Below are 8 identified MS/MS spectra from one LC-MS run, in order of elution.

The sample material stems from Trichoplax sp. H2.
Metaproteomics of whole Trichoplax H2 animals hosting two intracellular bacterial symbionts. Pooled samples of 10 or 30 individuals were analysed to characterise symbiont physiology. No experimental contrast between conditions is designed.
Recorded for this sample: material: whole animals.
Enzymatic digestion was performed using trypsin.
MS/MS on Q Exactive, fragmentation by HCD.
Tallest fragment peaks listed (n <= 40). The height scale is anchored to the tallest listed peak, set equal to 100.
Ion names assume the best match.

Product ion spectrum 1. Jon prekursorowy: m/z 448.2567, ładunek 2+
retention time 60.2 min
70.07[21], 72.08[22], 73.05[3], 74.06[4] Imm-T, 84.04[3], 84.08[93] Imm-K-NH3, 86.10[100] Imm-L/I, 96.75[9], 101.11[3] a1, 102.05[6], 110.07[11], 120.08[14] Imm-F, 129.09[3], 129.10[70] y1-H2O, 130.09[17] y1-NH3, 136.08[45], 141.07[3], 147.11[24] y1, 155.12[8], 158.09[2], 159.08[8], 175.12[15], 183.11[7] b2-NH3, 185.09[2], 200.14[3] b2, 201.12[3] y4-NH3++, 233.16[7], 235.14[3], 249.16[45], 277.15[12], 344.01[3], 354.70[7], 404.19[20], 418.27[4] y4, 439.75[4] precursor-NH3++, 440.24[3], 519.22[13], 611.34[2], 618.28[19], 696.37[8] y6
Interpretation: KAFMGTLK (prob. 0.90)
Precursor mass error: -1.0 ppm
Share of listed intensity explained: 54%
Cleavages seen: 3 of 7
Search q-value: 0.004
Measured neutral mass: 894.499 Da

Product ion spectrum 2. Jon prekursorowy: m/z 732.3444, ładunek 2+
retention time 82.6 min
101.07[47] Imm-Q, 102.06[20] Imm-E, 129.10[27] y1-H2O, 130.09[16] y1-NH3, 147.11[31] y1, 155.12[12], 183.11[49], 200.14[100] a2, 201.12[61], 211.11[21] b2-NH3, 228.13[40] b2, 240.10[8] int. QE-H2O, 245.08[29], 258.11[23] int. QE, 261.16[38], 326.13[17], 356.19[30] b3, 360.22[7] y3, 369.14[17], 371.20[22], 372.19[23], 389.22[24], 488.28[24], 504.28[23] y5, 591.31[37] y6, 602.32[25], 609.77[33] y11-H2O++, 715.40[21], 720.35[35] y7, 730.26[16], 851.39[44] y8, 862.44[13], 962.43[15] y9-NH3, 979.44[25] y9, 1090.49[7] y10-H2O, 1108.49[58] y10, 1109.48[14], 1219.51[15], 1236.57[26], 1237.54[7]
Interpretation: NLQEQMESGSNVK (prob. 0.99)
Precursor mass error: +1.4 ppm
Share of listed intensity explained: 59%
Cleavages seen: 9 of 12
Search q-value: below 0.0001
Measured neutral mass: 1462.674 Da

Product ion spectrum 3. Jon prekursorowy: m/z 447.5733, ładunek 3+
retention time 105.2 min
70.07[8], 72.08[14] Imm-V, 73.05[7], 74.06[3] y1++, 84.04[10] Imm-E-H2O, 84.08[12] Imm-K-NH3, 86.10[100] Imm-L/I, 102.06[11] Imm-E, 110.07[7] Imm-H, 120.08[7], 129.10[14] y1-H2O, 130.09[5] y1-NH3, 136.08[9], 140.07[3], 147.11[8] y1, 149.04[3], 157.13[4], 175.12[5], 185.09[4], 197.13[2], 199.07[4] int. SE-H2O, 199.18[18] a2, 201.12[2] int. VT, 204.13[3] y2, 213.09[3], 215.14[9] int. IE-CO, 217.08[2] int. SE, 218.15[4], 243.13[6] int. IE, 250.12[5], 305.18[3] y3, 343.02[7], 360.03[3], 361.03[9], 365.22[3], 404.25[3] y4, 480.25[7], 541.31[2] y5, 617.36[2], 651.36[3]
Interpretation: LIEDSELHVTGK (prob. 0.90)
Precursor mass error: -0.2 ppm
Share of listed intensity explained: 71%
Cleavages seen: 5 of 11
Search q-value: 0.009
Measured neutral mass: 1339.698 Da

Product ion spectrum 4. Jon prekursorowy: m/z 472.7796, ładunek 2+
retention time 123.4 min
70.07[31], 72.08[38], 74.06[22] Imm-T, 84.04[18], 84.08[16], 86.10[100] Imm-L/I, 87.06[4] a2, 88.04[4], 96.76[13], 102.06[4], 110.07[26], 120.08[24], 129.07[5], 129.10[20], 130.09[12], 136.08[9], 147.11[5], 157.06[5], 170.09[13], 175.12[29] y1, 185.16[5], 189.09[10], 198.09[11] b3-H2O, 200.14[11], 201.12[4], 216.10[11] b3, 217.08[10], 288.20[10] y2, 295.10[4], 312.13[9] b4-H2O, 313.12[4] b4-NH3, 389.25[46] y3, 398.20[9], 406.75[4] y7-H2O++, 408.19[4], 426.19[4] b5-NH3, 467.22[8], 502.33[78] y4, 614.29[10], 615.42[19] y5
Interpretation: GGTNIITLR (prob. 0.99)
Precursor mass error: -0.5 ppm
Share of listed intensity explained: 53%
Cleavages seen: 6 of 8
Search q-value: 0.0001
Measured neutral mass: 943.545 Da

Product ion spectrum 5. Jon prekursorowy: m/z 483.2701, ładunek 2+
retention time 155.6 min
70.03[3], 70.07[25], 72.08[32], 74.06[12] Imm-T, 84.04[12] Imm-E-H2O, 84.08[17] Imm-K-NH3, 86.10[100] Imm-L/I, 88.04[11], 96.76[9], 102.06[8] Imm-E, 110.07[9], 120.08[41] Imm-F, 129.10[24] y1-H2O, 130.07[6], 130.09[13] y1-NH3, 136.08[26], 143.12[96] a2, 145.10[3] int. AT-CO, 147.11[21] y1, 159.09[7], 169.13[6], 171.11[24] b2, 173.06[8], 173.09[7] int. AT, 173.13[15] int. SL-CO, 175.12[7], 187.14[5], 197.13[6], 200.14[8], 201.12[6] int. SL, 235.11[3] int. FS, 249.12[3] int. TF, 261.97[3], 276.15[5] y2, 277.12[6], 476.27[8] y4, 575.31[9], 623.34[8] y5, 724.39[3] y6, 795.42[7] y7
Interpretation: GLATFSLEK (prob. 0.99)
Precursor mass error: +2.8 ppm
Share of listed intensity explained: 70%
Cleavages seen: 6 of 8
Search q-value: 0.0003
Measured neutral mass: 964.526 Da

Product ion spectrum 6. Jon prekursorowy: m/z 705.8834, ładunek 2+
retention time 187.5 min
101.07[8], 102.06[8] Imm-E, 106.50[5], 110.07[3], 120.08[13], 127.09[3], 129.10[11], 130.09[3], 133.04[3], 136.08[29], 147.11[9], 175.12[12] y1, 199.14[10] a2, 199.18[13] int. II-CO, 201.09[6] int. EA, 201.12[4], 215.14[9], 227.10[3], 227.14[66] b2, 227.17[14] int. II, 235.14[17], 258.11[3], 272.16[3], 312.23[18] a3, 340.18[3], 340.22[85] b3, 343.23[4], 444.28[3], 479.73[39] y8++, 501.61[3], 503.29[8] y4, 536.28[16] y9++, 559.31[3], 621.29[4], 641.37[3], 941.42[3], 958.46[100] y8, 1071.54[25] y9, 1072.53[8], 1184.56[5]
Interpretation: [Acetyl]-AIILPNEDEAKR (prob. 0.90)
Precursor mass error: +0.6 ppm
Share of listed intensity explained: 72%
Cleavages seen: 5 of 11
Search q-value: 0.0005
Measured neutral mass: 1409.752 Da

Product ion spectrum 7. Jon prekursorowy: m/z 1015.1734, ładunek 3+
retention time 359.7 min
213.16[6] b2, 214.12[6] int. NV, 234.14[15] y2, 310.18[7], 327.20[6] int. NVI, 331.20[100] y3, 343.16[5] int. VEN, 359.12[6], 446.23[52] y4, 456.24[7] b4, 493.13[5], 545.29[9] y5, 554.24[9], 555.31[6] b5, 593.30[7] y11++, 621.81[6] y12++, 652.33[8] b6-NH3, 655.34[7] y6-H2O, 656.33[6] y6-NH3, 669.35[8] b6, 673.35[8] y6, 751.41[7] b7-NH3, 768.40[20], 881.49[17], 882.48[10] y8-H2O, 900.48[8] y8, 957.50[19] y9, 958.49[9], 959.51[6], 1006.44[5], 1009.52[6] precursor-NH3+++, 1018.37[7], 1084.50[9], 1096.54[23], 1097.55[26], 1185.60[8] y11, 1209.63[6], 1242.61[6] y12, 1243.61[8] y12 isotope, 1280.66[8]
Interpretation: IVENVNVIIATYNDENGPMGNIQVDPSK (prob. 0.90)
Precursor mass error: +0.5 ppm
Share of listed intensity explained: 67%
Cleavages seen: 13 of 27
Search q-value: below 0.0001
Measured neutral mass: 3042.498 Da

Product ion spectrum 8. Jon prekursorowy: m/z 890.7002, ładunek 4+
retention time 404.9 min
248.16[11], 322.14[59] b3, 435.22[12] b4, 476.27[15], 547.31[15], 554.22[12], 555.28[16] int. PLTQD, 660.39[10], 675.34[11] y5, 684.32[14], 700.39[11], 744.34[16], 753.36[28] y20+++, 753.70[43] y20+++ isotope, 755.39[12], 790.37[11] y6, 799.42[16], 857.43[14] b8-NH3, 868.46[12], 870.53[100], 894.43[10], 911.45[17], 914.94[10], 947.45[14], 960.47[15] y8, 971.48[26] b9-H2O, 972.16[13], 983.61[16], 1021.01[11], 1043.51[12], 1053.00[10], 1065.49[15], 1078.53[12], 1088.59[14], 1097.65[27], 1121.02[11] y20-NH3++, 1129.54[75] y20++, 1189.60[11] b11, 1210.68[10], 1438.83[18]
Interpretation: TGYLPLTQDSLIPGPIGYHDYQGIAVDENERK (prob. 0.90)
Precursor mass error: +2.4 ppm
Share of listed intensity explained: 42%
Cleavages seen: 7 of 31
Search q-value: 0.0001
Measured neutral mass: 3558.772 Da